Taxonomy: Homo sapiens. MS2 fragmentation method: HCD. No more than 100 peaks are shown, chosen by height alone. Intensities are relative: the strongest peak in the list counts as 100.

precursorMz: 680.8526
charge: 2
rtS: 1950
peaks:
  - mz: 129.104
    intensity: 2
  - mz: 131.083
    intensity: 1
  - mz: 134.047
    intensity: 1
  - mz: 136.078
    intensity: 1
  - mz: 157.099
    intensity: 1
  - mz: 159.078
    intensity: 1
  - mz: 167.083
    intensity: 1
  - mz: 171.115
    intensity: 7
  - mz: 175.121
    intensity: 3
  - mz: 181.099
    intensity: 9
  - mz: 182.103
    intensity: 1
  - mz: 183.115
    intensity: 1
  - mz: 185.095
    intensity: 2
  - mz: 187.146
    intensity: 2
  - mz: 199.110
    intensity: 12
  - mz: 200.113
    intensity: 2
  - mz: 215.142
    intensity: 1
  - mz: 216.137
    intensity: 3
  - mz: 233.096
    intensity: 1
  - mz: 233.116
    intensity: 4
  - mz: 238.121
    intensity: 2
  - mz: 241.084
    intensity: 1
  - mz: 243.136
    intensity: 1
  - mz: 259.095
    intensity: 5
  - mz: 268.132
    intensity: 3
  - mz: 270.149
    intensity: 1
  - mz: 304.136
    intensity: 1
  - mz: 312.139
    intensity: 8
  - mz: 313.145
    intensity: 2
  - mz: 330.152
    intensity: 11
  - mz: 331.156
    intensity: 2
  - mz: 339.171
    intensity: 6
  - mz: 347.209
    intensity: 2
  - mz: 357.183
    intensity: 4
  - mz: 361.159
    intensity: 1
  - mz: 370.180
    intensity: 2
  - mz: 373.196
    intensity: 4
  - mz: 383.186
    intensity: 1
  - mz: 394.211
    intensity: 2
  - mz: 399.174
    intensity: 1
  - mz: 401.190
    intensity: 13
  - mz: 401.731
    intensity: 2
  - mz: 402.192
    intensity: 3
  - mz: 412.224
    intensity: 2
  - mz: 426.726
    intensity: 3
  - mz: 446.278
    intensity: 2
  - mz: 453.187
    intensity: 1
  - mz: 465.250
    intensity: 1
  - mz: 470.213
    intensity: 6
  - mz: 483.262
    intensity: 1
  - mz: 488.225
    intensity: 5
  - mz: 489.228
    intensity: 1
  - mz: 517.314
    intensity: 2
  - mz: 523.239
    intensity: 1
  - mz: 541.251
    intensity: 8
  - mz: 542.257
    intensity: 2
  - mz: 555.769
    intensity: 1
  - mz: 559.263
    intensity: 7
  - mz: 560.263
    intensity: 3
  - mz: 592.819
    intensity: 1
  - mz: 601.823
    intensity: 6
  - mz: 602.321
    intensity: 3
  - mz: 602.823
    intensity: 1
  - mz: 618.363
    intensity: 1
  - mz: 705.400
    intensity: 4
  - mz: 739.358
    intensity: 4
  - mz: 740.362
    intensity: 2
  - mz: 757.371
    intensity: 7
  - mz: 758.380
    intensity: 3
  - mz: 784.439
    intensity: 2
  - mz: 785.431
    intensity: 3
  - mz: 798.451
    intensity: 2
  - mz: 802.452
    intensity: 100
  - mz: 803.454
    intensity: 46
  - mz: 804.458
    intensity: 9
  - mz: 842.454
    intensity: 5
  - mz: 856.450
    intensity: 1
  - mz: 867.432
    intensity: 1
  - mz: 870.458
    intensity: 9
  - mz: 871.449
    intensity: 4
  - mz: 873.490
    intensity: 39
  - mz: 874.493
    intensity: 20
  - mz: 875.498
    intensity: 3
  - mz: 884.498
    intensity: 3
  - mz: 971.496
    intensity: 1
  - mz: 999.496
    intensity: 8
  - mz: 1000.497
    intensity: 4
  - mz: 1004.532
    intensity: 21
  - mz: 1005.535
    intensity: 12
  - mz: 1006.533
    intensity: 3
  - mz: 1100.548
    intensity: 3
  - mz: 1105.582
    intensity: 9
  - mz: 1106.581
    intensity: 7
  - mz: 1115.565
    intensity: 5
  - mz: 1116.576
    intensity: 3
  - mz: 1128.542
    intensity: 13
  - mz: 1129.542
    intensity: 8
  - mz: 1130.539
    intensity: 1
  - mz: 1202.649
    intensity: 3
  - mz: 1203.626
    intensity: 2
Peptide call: ASPTMAPSTAVTAR
Confidence: 99%
Elemental formula: C56H97N17O20S
Calculated mass: 1359.6816 Da
Protein match: Tubulin monoglycylase TTLL3 (TTLL3, Q9Y4R7)
Position in protein: 472-485
Protein's organism: Homo sapiens
Precursor neutral mass: 1359.691 Da
Labelled peaks: {"131.08": "a2", "157.10": "int SP-28", "159.08": "b2", "167.08": "int SP-18", "171.12": "int AV", "175.12": "y1", "181.10": "int PT-18", "182.10": "int PT-18 13C", "185.10": "int SP", "199.11": "int PT", "200.11": "int PT 13C", "238.12": "b3-18", "304.14": "int TMA", "312.14": "int PTM-18", "313.15": "int PTM-18 13C", "330.15": "int PTM", "331.16": "int PTM 13C", "339.17": "b4-18", "347.21": "y3", "357.18": "b4", "401.19": "int PTMA", "401.73": "y8^2", "402.19": "int PTMA 13C", "446.28": "y4", "470.21": "b5-18", "488.23": "b5", "489.23": "b5 13C", "517.31": "y5", "541.25": "b6-18", "542.26": "b6-18 13C", "559.26": "b6", "560.26": "b6 13C", "592.82": "y12-18^2", "601.82": "y12^2", "602.32": "y12^2 13C", "602.82": "y12^2 13C2", "618.36": "y6", "705.40": "y7", "784.44": "y8-18", "785.43": "y8-17", "802.45": "y8", "803.45": "y8 13C", "804.46": "y8 13C2", "873.49": "y9", "874.49": "y9 13C", "875.50": "y9 13C2", "1004.53": "y10", "1005.54": "y10 13C", "1006.53": "y10 13C2", "1105.58": "y11", "1106.58": "y11 13C", "1115.57": "b12", "1116.58": "b12 13C"}